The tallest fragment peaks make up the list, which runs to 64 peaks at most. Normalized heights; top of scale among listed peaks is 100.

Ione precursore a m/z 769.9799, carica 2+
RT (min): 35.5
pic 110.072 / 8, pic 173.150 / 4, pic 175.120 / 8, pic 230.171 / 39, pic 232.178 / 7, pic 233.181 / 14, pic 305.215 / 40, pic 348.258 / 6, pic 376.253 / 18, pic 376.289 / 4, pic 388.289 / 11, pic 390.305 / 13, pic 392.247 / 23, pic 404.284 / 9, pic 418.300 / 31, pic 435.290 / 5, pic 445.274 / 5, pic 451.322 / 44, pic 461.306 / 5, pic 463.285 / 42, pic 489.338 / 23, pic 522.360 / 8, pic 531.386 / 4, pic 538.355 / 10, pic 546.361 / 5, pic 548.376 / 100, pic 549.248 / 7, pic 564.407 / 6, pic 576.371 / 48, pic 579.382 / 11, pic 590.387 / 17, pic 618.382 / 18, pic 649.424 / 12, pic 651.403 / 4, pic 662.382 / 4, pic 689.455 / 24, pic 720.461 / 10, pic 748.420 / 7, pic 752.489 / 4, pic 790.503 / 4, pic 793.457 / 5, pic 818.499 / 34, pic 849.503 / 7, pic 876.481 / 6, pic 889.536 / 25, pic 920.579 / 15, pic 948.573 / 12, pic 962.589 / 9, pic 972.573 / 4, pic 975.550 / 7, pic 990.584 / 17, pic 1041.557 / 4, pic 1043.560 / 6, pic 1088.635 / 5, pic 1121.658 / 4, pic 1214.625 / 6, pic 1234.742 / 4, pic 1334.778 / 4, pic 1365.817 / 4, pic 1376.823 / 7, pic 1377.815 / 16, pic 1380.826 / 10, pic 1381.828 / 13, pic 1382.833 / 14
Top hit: [TMTpro]-SAILEATPK[TMTpro] selected as M+1 (90%)
PTMs: a TMTpro tag on the N-terminus and a TMTpro tag on K9 | Formula: C57[13C]14H122N12[15N]4O20 | Measured neutral mass: 1537.945 Da (M+1 peak) | Residues the ladder does not order: none
Peak assignments: 305.215 -> whole tag; 392.247 -> b1; 435.290 -> a2; 445.274 -> b2-H2O; 451.322 -> y1; 463.285 -> b2; 548.376 -> y2; 576.371 -> b3; 649.424 -> y3; 689.455 -> b4; 720.461 -> y4; 790.503 -> a5; 818.499 -> b5; 849.503 -> y5; 889.536 -> b6; 962.589 -> y6; 972.573 -> b7-H2O; 990.584 -> b7

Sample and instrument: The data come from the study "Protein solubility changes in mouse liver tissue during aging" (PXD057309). The sample was prepared from Mus musculus. Liver fractions run on short gels, in-gel trypsin digestion, TMT 18-plex labelling, pooled, basic pH reverse-phase offline fractionation, nano C18 acidic LC-MS/MS (90 min) in data-dependent HCD mode. Conditions of this sample: run type: fraction series; material: liver; fraction: 48. Proteins were digested with trypsin. Note that the data were acquired on Orbitrap Exploris 480 with HCD fragmentation.